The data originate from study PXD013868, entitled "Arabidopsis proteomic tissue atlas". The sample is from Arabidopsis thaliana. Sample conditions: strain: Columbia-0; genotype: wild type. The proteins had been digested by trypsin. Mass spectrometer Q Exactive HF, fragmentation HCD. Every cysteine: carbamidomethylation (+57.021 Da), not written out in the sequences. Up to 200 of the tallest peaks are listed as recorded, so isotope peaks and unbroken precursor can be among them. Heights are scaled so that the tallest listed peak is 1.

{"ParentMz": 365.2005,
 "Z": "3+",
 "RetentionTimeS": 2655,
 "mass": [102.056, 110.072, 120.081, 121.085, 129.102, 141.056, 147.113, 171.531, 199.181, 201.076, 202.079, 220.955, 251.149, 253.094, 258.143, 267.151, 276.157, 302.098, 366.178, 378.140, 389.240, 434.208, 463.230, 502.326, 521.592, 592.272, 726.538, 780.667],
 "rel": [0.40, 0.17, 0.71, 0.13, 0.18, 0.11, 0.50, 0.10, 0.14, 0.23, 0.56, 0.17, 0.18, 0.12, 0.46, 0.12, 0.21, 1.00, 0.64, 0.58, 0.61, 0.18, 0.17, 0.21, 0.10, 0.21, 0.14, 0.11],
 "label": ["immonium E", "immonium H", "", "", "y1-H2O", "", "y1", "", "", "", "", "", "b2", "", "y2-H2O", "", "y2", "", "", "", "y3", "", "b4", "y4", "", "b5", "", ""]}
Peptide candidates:
* IHDPELLEK, probability 99%
Molecular formula: C49H80N12O16 | Theoretical neutral mass: 1092.5815 Da | Mass error: -1.7 ppm | Matched intensity: 39% | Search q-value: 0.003 | Order not fixed by the main ion series: I1-H2, D3-P4